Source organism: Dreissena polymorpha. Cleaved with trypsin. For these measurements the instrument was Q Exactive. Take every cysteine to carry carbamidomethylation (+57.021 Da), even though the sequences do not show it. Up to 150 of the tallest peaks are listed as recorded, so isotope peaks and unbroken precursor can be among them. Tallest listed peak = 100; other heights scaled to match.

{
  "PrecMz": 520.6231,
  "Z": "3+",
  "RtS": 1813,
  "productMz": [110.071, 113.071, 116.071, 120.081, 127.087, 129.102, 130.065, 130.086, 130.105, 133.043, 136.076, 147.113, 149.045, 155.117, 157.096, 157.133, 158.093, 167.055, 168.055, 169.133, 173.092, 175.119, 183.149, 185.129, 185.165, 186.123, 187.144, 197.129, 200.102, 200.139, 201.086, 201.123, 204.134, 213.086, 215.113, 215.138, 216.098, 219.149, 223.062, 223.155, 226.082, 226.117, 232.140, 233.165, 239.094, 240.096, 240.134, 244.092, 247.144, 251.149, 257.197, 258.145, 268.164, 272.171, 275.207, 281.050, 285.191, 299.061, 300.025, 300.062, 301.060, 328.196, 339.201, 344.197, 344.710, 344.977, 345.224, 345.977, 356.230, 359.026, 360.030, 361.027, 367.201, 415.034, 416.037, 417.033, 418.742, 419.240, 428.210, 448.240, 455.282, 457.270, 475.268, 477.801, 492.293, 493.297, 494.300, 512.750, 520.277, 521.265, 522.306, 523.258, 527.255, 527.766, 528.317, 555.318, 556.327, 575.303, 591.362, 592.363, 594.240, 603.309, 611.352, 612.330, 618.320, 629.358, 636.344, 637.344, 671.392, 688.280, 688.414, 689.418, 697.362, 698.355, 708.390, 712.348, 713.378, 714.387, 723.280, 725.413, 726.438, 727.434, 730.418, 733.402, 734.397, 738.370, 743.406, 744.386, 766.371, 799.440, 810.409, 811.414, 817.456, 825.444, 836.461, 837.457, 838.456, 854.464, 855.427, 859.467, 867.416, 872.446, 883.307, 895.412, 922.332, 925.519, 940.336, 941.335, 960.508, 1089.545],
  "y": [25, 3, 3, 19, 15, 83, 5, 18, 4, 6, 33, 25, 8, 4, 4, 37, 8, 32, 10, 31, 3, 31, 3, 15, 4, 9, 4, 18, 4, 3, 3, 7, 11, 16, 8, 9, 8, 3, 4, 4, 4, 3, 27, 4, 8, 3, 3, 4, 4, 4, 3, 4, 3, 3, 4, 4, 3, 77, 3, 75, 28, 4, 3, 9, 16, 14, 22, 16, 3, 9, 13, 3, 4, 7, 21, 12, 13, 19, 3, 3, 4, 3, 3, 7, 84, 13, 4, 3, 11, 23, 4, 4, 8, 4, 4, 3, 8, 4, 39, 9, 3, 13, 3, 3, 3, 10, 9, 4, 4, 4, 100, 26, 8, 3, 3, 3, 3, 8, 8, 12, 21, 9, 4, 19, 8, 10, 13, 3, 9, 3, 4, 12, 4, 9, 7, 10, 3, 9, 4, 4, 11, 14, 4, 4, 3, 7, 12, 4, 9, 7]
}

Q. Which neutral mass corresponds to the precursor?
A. 1558.847 Da, the result of (m/z minus 1.00728) times 3.

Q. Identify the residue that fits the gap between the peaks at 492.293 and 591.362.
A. Gap of 99.069 observed, consistent with residue mass 99.068 for valine (V).

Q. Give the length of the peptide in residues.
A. The peptide is 14 residues long.

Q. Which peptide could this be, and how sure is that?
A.
  KKAEATNEPVFLGR	very strong, 99%

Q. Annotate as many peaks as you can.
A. y6 (688.41) | y4 (492.29) | b2^2 (129.10) | y5 (591.36) | y1 (175.12) | y2 (232.14) | y6+i (689.42) | y3 (345.22) | imm F (120.08) | y6^2 (344.71) | b8 (872.45) | y4+i (493.30) | b7 (743.41) | b6 (629.36) | PVF internal (344.20) | y5+i (592.36) | y1-NH3 (158.09) | y2-NH3 (215.11) | b8-NH3 (855.43) | b5 (528.32) | y3-NH3 (328.20) | y6-NH3 (671.39) | y7 (817.46) | y4+2i (494.30) | y4-NH3 (475.27) | b2 (257.20) | b8-NH3^2 (428.21) | b6-NH3 (612.33) | y7-H2O (799.44) | b6-H2O (611.35)

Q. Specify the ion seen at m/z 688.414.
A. Ion: y6. m/z: 688.414. Corresponds to the last 6 residues (PVFLGR), charge 1+.

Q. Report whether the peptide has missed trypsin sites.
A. Missed cleavages: 2; C-terminal to K1 and K2.

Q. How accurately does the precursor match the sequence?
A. The calculated value is m/z 520.6229, and the resulting error is +0.5 ppm.